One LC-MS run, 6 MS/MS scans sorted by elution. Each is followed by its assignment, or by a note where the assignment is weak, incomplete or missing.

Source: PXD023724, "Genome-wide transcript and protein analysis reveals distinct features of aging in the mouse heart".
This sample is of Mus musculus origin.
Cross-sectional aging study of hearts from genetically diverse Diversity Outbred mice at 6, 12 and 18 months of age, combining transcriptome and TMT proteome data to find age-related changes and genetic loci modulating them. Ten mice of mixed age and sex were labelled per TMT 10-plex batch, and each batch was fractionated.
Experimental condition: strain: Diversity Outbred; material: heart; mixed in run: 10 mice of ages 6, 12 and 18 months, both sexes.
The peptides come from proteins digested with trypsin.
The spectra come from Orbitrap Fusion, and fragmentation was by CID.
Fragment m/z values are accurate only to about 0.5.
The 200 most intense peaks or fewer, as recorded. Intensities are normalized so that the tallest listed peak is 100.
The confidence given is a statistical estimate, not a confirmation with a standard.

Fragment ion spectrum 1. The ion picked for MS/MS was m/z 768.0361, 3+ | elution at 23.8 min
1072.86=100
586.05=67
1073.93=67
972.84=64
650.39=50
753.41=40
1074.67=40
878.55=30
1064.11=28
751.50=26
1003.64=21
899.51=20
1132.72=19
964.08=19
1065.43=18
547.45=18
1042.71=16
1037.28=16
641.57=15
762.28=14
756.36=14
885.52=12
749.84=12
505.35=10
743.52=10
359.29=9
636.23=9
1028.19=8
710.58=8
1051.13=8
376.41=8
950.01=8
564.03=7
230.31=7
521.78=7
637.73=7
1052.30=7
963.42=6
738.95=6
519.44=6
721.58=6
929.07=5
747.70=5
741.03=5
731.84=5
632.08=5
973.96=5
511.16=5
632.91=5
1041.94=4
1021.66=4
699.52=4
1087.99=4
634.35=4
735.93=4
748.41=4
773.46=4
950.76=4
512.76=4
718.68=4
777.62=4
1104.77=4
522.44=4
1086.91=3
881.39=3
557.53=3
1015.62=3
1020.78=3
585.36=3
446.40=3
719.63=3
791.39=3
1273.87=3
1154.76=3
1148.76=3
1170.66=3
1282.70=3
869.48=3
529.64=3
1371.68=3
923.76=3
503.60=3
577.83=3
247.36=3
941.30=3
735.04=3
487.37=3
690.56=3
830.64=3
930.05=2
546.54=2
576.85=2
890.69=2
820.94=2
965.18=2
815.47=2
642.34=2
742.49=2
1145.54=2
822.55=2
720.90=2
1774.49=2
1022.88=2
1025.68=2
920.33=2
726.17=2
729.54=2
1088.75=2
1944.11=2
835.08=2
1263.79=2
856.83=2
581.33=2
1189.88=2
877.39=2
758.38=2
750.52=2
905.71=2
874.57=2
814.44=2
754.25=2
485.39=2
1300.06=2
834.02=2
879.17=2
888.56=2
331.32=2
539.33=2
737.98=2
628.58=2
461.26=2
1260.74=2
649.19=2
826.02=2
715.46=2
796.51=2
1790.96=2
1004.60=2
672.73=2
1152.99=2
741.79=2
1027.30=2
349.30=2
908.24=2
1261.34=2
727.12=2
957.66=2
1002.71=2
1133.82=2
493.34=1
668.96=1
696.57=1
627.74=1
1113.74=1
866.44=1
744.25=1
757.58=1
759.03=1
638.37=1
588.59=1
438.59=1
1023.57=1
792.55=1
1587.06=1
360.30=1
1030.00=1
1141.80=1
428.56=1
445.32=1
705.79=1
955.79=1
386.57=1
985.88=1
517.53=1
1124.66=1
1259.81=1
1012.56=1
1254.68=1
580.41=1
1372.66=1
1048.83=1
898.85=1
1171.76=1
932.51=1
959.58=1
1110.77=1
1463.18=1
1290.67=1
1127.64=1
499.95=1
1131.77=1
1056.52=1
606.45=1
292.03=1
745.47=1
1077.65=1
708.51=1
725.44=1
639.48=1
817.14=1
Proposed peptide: no reliable match

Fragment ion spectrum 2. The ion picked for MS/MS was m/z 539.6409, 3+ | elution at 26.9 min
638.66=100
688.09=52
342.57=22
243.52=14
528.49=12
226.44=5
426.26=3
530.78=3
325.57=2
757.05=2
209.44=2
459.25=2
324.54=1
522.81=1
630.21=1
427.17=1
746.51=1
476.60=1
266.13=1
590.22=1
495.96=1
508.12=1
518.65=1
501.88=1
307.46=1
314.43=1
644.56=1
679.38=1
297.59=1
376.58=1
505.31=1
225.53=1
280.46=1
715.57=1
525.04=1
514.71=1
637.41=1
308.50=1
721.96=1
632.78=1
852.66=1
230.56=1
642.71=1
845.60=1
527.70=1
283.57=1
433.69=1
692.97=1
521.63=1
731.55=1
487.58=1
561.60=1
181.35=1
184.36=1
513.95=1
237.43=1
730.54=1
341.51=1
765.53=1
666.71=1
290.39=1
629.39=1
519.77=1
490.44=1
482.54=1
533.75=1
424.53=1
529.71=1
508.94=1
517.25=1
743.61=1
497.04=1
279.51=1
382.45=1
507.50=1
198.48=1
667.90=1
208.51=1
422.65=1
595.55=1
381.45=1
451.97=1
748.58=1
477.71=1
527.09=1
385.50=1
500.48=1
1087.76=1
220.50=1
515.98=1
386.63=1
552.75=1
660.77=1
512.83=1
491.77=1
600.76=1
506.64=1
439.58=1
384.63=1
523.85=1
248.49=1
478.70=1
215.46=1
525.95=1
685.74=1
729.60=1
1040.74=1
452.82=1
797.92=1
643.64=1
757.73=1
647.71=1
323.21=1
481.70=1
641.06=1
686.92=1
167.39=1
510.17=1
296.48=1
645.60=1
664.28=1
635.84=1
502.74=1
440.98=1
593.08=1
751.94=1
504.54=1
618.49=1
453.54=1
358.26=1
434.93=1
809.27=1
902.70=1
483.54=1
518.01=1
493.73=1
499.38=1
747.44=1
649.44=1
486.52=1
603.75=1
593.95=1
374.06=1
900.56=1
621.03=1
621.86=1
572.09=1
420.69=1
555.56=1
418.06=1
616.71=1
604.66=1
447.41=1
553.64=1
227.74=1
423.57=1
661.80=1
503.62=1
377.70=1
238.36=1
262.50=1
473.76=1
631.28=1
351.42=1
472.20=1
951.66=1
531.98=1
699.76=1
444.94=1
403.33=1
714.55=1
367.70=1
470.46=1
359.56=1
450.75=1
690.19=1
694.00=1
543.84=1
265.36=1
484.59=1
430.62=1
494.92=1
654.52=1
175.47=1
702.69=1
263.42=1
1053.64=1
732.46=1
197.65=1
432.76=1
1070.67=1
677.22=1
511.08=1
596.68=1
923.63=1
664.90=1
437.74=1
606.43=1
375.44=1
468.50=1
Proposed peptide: NQVPINVHANPGK[TMT6plex] [leaning, 75%]
Assignments:
- b2-NH3, 226.44
- b2, 243.52
- b3, 342.57
- y10³⁺, 426.26
- y3, 530.78
- y10²⁺, 638.66
- y11²⁺, 688.09

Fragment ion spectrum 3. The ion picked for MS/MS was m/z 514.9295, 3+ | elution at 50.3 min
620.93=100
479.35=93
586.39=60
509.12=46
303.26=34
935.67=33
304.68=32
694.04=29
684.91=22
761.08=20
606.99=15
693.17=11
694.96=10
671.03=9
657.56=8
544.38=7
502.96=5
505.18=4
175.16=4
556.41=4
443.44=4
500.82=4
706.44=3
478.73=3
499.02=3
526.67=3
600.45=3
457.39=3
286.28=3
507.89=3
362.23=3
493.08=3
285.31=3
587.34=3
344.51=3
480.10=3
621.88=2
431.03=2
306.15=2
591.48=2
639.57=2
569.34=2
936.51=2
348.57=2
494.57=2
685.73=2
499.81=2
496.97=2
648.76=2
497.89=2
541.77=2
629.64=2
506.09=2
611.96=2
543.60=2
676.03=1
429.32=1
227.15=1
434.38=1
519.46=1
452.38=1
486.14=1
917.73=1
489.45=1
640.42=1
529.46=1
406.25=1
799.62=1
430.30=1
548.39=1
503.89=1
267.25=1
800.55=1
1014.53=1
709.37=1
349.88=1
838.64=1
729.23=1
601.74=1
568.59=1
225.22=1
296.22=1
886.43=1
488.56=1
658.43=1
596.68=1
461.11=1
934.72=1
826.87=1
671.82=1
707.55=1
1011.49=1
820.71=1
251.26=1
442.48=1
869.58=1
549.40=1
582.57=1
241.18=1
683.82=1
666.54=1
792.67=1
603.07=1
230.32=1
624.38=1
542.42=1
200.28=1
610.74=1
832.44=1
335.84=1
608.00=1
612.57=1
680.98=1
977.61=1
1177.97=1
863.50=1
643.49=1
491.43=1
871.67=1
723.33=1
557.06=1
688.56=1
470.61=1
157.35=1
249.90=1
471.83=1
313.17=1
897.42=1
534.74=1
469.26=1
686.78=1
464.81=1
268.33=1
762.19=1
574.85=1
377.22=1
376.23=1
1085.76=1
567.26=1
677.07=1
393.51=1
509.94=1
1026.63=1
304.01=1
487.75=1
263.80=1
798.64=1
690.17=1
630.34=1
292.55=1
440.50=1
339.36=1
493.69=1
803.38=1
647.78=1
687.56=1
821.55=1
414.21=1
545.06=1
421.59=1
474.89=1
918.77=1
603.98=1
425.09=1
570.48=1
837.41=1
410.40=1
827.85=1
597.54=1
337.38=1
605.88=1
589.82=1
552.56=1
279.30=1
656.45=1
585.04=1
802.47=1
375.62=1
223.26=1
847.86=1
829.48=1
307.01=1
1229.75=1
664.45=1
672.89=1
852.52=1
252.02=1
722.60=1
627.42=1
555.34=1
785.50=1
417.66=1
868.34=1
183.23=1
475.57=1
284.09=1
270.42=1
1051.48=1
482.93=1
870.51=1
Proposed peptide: [TMT6plex]-NLSIYDGPEQR, carrying a sodium ion in place of a proton (+21.982 Da) at an undetermined site [fairly confident, 90%]
Assignments:
- y1, 175.16
- y2-NH3, 286.28
- y2, 303.26
- y6²⁺, 362.23
- b2, 457.39
- b6²⁺, 479.35
- b7-H2O²⁺, 499.02
- b7²⁺, 507.89
- precursor-H2O³⁺, 509.12
- b3, 544.38
- b8²⁺, 556.41
- y5, 586.39
- y5 M+1, 587.34
- y10²⁺, 600.45
- b9²⁺, 620.93
- b4, 657.56
- b4 M+1, 658.43
- b10²⁺, 684.91
- y6-NH3, 706.44
- y6-NH3 M+1, 707.55

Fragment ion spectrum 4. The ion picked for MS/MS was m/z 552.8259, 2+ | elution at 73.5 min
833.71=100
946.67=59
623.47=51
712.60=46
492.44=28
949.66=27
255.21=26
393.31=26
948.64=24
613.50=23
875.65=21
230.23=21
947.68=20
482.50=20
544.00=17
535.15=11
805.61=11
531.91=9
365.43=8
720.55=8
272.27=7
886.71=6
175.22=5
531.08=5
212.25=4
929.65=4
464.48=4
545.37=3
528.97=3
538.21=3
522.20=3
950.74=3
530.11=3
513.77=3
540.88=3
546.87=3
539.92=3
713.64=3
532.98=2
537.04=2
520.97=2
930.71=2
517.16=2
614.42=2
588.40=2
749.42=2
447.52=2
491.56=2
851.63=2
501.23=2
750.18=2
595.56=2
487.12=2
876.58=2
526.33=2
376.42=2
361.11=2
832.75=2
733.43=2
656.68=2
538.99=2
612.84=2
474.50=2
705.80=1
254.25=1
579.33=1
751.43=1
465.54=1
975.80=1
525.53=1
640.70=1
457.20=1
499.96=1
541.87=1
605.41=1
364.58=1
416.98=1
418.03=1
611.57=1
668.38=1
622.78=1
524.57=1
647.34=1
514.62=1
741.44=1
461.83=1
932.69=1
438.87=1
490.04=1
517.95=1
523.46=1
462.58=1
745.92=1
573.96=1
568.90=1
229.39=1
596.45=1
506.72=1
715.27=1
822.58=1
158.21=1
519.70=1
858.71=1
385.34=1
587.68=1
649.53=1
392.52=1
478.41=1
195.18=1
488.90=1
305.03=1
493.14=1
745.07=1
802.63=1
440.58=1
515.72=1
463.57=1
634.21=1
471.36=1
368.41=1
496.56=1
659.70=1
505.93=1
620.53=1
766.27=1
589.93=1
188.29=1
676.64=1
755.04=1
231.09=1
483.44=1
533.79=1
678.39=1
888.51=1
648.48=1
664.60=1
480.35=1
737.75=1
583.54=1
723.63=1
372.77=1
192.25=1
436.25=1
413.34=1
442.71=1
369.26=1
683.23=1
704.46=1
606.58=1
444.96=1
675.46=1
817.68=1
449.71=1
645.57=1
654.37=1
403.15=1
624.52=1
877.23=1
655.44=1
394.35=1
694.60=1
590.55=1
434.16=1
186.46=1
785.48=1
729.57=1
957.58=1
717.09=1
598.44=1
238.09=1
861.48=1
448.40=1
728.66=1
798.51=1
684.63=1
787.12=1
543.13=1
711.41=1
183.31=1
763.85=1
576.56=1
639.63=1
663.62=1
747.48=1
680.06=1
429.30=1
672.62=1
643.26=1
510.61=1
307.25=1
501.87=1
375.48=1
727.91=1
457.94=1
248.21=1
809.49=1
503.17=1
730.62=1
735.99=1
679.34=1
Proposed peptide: [TMT6plex]-YVMPLPR [confident, 99%]
Mods: a TMT 6/10/11-plex tag on the N-terminus
Intensity explained: 51%
Cleavage: one end was not made by the enzyme
Residues whose order the peaks leave open: none
Assignments:
- y1, 175.22
- y2-NH3, 255.21
- y2, 272.27
- a1, 365.43
- b1, 393.31
- b1 M+1, 394.35
- a2, 464.48
- y4, 482.50
- y4 M+1, 483.44
- b2, 492.44
- precursor-H2O²⁺, 544.00
- y5, 613.50
- y5 M+1, 614.42
- b3, 623.47
- b3 M+1, 624.52
- y6, 712.60
- y6 M+1, 713.64
- b4, 720.55
- a5, 805.61
- b5, 833.71
- b6, 930.71

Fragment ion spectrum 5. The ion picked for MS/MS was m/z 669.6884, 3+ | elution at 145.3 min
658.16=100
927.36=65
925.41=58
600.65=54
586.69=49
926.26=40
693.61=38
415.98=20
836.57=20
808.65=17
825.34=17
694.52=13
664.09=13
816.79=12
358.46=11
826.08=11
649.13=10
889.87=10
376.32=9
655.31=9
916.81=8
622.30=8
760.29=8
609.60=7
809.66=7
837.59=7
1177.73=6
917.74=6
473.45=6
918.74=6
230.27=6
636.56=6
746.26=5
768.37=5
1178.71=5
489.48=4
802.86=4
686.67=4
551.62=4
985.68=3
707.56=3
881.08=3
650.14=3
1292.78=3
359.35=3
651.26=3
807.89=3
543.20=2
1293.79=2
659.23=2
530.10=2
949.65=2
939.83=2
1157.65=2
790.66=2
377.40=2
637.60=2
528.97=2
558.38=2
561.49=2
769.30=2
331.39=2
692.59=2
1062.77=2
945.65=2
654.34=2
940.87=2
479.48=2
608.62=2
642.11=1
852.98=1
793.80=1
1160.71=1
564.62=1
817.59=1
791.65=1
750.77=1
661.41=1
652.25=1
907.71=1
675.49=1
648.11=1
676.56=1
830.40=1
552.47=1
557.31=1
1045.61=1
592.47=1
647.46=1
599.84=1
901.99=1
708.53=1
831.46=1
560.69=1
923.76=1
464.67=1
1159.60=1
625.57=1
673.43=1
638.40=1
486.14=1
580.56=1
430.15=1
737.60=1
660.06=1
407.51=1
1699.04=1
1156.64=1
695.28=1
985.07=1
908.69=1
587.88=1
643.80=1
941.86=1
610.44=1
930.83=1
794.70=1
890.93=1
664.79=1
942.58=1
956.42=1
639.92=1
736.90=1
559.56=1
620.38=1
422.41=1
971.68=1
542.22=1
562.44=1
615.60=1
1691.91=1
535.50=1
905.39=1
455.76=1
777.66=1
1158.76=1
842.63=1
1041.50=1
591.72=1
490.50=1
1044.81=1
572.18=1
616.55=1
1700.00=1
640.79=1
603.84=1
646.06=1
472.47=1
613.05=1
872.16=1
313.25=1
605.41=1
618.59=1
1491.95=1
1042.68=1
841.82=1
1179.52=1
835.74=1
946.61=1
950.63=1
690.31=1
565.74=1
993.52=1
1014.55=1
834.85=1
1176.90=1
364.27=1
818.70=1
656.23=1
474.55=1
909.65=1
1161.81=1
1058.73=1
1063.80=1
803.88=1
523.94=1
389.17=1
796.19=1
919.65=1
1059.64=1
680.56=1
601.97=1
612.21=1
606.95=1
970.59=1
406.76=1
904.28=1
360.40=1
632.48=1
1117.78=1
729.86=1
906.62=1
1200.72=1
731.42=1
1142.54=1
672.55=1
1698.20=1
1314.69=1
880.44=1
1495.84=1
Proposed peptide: unassigned

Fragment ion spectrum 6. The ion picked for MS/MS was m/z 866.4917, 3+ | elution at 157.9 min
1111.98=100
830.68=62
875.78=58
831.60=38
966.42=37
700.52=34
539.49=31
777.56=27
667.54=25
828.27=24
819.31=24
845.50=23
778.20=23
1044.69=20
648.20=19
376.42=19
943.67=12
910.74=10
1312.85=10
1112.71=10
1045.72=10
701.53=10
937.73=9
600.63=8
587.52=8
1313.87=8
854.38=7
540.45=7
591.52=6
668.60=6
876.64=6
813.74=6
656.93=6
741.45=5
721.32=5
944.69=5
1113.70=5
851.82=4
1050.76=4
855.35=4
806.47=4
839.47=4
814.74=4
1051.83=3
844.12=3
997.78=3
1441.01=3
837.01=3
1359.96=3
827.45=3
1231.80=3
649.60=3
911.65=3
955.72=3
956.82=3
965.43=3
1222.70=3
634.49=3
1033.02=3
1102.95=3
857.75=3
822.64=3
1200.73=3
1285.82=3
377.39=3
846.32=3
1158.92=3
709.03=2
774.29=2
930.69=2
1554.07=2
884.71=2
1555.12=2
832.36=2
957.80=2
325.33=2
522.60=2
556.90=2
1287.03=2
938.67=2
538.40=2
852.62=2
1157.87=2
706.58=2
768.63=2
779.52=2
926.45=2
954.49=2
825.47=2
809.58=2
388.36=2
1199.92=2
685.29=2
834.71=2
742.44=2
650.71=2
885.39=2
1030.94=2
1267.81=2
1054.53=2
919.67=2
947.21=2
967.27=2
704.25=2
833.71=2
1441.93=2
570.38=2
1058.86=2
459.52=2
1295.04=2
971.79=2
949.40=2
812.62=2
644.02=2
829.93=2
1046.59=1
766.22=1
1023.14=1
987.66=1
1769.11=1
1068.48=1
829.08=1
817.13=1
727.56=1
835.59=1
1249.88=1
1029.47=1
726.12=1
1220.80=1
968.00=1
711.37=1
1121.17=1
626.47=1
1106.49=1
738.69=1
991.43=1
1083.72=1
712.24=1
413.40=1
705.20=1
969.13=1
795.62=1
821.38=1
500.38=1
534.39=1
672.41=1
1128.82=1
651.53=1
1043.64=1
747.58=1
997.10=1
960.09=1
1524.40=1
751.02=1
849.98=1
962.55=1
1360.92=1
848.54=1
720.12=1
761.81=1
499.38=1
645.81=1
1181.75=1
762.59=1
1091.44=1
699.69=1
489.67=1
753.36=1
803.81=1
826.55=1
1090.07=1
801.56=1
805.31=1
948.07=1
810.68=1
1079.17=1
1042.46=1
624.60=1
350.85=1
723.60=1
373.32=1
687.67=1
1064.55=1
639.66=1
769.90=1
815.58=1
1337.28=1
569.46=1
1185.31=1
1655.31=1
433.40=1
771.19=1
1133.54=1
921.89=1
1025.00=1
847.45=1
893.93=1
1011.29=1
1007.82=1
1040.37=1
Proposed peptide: [TMT6plex]-SAAQLPLSN[Deamidated]SLQLTLYQYK[TMT6plex] [fairly confident, 95%]
Mods: a TMT 6/10/11-plex tag on the N-terminus, deamidation on N9 and a TMT 6/10/11-plex tag on K19
Intensity explained: 65%
Residues whose order the peaks leave open: S1-Q4, P6-L7
Assignments:
- y1, 376.42
- y1 M+1, 377.39
- y2, 539.49
- y2 M+1, 540.45
- b9²⁺, 556.90
- b4, 587.52
- b10²⁺, 600.63
- b11-H2O²⁺, 648.20
- y3-H2O, 649.60
- y3, 667.54
- y3 M+1, 668.60
- b5, 700.52
- b5 M+1, 701.53
- b13²⁺, 777.56
- b14-H2O²⁺, 819.31
- b14²⁺, 828.27
- y4, 830.68
- y4 M+1, 831.60
- b15-H2O²⁺, 875.78
- b15²⁺, 884.71
- b7, 910.74
- b7 M+1, 911.65
- y5, 943.67
- y5 M+1, 944.69
- b16²⁺, 966.42
- b8, 997.78
- y6, 1044.69
- y6 M+1, 1045.72
- b18²⁺, 1111.98
- b9, 1112.71
- b9 M+1, 1113.70
- y7, 1157.87
- y8, 1285.82
- b11, 1312.85
- b11 M+1, 1313.87
- b12, 1441.01
- b12 M+1, 1441.93
- b13, 1554.07
- b13 M+1, 1555.12